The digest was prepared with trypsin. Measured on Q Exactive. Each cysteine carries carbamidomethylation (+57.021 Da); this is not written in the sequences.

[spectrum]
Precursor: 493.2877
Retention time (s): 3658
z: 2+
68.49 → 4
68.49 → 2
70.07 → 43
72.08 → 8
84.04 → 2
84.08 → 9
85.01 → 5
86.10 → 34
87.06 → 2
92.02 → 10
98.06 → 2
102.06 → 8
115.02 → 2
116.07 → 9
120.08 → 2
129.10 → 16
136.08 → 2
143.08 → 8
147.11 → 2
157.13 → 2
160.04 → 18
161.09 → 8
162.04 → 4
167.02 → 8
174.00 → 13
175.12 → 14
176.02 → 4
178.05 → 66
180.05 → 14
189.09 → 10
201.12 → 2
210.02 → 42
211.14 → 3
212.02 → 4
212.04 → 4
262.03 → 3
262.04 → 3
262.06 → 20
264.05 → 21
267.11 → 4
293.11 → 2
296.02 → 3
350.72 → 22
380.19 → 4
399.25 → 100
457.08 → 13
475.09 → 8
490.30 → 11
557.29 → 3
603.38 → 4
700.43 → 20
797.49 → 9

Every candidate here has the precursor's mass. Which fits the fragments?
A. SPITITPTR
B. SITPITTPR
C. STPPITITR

STPPITITR, choice C. Match counts for b and y ions: 1 for A, 2 for B and 8 for C.

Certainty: high
Ion assignments: 175.12 y1 +R, 490.30 y4 +TIT, 603.38 y5 +I, 700.43 y6 +P, 350.72 y6(2+), 797.49 y7 +P, 399.25 y7(2+), 189.09 b2 +ST, 161.09 a2, 211.14 PI internal, 70.07 P immonium, 86.10 L/I immonium